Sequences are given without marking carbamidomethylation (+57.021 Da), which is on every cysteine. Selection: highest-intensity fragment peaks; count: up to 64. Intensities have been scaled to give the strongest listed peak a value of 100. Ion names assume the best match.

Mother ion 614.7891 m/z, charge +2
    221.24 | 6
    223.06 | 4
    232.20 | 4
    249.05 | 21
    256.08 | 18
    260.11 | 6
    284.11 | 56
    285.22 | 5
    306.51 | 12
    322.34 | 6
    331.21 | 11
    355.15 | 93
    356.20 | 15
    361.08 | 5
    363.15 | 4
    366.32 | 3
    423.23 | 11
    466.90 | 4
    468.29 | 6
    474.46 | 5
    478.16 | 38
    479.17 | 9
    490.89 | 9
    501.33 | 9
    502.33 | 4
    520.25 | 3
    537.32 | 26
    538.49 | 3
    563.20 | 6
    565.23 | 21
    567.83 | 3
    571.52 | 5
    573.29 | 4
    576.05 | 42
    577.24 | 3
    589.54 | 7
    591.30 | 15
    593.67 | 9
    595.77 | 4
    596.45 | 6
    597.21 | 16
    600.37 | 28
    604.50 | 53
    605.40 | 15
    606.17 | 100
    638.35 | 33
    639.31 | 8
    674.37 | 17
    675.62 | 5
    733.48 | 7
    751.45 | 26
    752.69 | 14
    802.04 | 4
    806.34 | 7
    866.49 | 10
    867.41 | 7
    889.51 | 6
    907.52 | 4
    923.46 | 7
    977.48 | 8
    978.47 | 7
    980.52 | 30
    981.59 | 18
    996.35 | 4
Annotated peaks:
221.24,a2
232.20,b2-NH3
249.05,b2
322.34,y2
363.15,b4
423.23,y3
478.16,b5
479.17,b5 13C
490.89,y9 2+
520.25,y4-NH3
537.32,y4
538.49,y4 13C
573.29,b6-H2O
591.30,b6
606.17,precursor-H2O 2+
638.35,y5
639.31,y5 13C
674.37,b7-H2O
733.48,y6-H2O
751.45,y6
806.34,b8
866.49,y7
867.41,y7 13C
889.51,b9-H2O
907.52,b9
923.46,y8
980.52,y9
981.59,y9 13C
Call: (-nh3)-QHGGDLTNTFR (0.99)
Modifications: ammonia loss on the N-terminus; Chemical formula: C52H77N17O18; Error: +0.3 ppm; Backbone bonds with an ion: 8 of 10; Protein match: Integrin alpha-2 (Itga2, Q62469); Organism: Mus musculus; Observed mass: 1227.564 Da

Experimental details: The origin of the sample is Mus musculus. The sample: strain: 4T1; material: extracellular vesicles; treatment: paclitaxel; time: 72 h; medium: EV-depleted medium with 5% FBS. What were the spectra measured on? LTQ Orbitrap Elite. Fragment tolerance: 0.5 m/z.